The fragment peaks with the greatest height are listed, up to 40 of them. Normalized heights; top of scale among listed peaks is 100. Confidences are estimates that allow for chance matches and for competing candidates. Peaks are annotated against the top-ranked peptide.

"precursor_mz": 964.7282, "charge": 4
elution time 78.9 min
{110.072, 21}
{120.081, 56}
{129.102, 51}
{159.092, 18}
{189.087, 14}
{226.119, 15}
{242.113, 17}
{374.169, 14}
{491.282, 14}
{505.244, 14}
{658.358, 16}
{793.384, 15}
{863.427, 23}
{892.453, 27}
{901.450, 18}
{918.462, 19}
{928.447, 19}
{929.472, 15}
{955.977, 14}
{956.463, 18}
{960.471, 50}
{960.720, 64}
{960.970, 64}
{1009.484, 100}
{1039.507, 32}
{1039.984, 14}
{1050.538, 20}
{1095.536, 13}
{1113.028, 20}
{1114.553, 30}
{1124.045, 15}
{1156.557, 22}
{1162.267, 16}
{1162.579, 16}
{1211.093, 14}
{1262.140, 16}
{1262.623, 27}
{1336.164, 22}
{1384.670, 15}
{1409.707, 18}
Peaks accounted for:
- 1009.484: y8
- 960.970: precursor-NH3++++ 2nd isotope
- 960.720: precursor-NH3++++ isotope
- 120.081: imm(F)
- 129.102: y1-H2O
- 960.471: precursor-NH3++++
- 1039.507: b9
- 1114.553: y19++
- 892.453: b8
- 1156.557: y9
- 110.072: imm(H)
- 956.463: b17-H2O++
- 242.113: b3-H2O
- 1262.140: y22++
- 1384.670: y11
- 793.384: b7
- 1124.045: b20++
- 491.282: y4
- 189.087: b2
- 374.169: b4
- 505.244: y8++
- 1095.536: b19++
Suggested sequence: STANKYQVFFFGTHETAFLGPKDLFPYEESKEK (probable)
Modifications: none; Formula: C181H259N41O53; Calculated mass: 3854.8832 Da; Mass error: +0.1 ppm; Matched intensity: 68%; Bond coverage: 13 of 32; From protein: Hepatoma-derived growth factor (HDGF, P51858); Order taken from the database: S1-T2, A3-N4, K5-Q7, G12-H14, E15-L19, P21-K22, D23-L24, P26-E29, S30-K33

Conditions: Organism(s): Homo sapiens. The study asks which proteins lenalidomide targets for ubiquitination and degradation in myeloid cells relevant to del(5q) myelodysplastic syndrome. Triplex SILAC-labelled cells treated with DMSO or lenalidomide at several doses were mixed and analysed both after diGly (K-ε-GG) ubiquitin remnant enrichment and at the whole proteome level, each with two label-swapped replicates and basic reversed-phase fractionation. Proteolysis: trypsin. Fragmentation was carried out by HCD.